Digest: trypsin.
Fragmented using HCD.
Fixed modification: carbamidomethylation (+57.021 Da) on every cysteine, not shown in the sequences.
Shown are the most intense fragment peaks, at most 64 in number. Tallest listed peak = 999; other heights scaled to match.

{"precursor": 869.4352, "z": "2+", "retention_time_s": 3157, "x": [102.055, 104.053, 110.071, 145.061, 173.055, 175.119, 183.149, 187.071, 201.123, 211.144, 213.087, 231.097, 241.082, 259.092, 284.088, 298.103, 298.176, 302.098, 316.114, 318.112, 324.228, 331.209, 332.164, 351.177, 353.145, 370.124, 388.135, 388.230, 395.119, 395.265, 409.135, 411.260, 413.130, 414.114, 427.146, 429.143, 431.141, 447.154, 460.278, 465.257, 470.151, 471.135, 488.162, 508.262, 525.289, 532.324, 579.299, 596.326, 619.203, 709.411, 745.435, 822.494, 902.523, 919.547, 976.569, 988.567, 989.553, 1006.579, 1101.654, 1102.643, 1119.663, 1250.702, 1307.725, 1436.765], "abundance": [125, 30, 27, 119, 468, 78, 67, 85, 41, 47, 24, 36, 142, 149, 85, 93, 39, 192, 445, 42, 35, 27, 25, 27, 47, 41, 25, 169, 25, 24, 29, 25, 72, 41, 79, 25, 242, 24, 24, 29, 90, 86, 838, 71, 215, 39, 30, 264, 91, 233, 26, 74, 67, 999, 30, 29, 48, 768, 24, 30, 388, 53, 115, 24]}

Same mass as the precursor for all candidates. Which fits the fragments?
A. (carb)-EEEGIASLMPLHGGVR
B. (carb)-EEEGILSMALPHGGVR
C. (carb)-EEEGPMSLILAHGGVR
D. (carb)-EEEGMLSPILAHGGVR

D = (carb)-EEEGMLSPILAHGGVR. Matched b and y ion counts: 11 for A, 11 for B, 14 for C and 19 for D.

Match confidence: secure, 99%
Fragment assignments:
imm(E) 102.055
imm(M) 104.053
imm(H) 110.071
a1 145.061
b1 173.055
y1 175.119
internal-PI-CO 183.149
internal-EG 187.071
internal-LS 201.123
internal-PI 211.144
internal-EE-CO 231.097
internal-EE-H2O 241.082
internal-EE 259.092
b2-H2O 284.088
internal-EEG-H2O 298.103
internal-LSP 298.176
b2 302.098
internal-EEG 316.114
internal-EGM 318.112
internal-PIL 324.228
y3 331.209
internal-MLS 332.164
internal-HGGV 351.177
y4 388.230
internal-PILA 395.265
internal-LSPI 411.260
b3-H2O 413.130
b3 431.141
internal-EEGM 447.154
y9 2+ 460.278
b4-H2O 470.151
b4 488.162
y5-NH3 508.262
y5 525.289
internal-PILAH 532.324
y6-NH3 579.299
y6 596.326
b5 619.203
y7 709.411
y8 822.494
y9-NH3 902.523
y9 919.547
y10-H2O 988.567
y10-NH3 989.553
y10 1006.579
y11-H2O 1101.654
y11-NH3 1102.643
y11 1119.663
y12 1250.702
y13 1307.725
y14 1436.765